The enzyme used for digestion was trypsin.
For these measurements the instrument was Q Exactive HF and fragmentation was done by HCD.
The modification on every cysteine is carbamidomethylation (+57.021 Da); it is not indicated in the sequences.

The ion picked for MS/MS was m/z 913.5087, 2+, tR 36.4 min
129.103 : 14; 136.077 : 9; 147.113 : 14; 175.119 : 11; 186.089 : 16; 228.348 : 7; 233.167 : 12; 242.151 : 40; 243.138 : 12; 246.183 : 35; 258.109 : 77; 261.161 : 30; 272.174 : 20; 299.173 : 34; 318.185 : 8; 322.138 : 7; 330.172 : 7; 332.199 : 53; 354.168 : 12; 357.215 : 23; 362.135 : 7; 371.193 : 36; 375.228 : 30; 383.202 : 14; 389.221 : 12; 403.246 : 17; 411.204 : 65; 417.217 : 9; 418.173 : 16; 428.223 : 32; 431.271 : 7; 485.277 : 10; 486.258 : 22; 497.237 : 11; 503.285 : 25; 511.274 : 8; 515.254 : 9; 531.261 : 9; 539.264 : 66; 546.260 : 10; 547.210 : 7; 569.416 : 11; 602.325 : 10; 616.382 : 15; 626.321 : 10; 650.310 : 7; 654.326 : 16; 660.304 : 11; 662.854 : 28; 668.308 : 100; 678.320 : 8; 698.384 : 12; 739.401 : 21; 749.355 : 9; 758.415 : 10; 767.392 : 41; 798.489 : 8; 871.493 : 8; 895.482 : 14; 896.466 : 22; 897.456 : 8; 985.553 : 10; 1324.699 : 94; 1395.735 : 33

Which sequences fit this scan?
1) LFAVAPNQNLK(fo)EQGLR: highly likely, 90%

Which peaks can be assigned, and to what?
175.119 y1 +R | 602.325 y5 | 758.415 y6 +K(fo) | 871.493 y7 +L | 985.553 y8 +N | 1324.699 y11 +PNQ | 662.854 y11++ | 1395.735 y12 +A | 698.384 y12++ | 261.161 b2 +LF | 332.199 b3 +A | 431.271 b4 +V | 654.326 y11-NH3++ | 739.401 y13-NH3++ | 233.167 a2 | 242.151 int(AVA) | 299.173 int(QGL) | 318.185 int(FAV) | 389.221 int(FAVA)

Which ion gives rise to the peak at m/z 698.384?
m/z 698.384 is assigned as y12++, that is, the last 12 residues (APNQNLKEQGLR), charge 2+.